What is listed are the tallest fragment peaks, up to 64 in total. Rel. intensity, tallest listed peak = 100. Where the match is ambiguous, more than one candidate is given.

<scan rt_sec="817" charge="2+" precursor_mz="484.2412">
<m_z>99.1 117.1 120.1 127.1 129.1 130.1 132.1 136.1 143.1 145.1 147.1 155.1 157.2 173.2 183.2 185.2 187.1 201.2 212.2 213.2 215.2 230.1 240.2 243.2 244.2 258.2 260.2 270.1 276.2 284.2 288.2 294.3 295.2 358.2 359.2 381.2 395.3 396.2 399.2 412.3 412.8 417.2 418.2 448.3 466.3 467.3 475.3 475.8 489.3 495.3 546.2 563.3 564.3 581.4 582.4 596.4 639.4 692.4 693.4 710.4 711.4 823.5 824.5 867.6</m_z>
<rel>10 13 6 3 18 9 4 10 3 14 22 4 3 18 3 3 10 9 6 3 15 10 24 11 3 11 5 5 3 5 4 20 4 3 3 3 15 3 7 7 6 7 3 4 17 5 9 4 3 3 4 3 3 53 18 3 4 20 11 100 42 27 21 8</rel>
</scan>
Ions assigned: 147.1: y1 | 294.3: y2 | 395.3: y3 | 466.3: y4 | 581.4: y5 | 710.4: y6 | 823.5: y7 | 412.3: y7^2 | 145.1: b2 | 258.2: b3 | 129.1: y1-H2O | 276.2: y2-H2O | 448.3: y4-H2O | 563.3: y5-H2O | 564.3: y5-NH3 | 692.4: y6-H2O | 127.1: b2-H2O | 240.2: b3-H2O | 117.1: a2 | 230.1: a3 | 475.3: p-H2O^2 | 120.1: F immonium | 396.2: y3 13C | 467.3: y4 13C | 582.4: y5 13C | 711.4: y6 13C
Peptide: GSLEDATFK - firm, 99%
Modified residues: none | Monoisotopic mass: 966.4658 Da | Matched intensity: 66% | Bonds covered: 7 of 8 | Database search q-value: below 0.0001 | From protein: ATP phosphoribosyltransferase (Nmar_1559, A9A5X7) | Protein positions: 11-19 | Organism: Nitrosopumilus maritimus

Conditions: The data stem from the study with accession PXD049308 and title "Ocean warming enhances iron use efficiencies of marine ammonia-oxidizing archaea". Sample origin: Nitrosopumilus maritimus SCM1. Sample details: strain: SCM1; material: whole cells; medium: trace metal clean medium with 1 mM ammonia. Protein digestion was performed with trypsin. Acquisition was done on Orbitrap Fusion. Fragment m/z values are accurate only to about 0.5.